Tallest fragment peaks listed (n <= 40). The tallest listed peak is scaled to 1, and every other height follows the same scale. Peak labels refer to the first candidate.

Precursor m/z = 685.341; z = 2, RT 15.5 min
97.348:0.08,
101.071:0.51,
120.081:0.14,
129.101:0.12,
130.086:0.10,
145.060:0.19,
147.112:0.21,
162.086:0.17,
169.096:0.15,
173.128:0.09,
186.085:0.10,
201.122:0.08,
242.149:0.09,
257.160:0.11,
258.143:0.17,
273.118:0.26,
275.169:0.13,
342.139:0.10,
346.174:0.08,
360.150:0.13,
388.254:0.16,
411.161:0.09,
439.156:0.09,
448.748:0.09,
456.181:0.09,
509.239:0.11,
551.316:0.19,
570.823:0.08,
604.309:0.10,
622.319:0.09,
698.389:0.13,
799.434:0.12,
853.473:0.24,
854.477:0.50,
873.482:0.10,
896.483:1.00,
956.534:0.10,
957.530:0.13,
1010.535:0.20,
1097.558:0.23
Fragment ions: 147.11 y1, 275.17 y2, 388.25 y3, 551.32 y4, 698.39 y5, 799.43 y6, 896.48 y7, 448.75 y7^2, 1010.54 y8, 1097.56 y9, 145.06 b2, 273.12 b3, 360.15 b4, 129.10 y1-18, 130.09 y1-17, 257.16 y2-18, 258.14 y2-17, 604.31 y10-18^2, 342.14 b4-18, 456.18 b5-18, 186.09 int. GQ, 242.15 int. LQ, 346.17 int. PTF, 509.24 int. PTFY, 622.32 int. PTFYL, 101.07 imm(Q), 120.08 imm(F)
Proposed sequence: SGQSNPTFYLQK (confident)
Mods: none
Molecular formula: C61H92N16O20
Calculated monoisotopic mass: 1368.6674 Da
From protein: Acyl-CoA dehydrogenase family member 11 (ACAD11, A0A8C0MKN4)
Location: 51-62
Organism: Canis lupus
Stretches of unproven order: S1-G2

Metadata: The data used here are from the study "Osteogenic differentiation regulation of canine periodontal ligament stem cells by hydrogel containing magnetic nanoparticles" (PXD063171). The specimen is from Canis lupus lupus. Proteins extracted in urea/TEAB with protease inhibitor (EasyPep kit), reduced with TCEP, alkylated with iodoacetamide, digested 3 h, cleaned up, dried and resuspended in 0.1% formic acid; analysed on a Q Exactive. The sample: material: periodontal ligament stem cells. Digest: trypsin. Measurements were performed with Q Exactive as the instrument.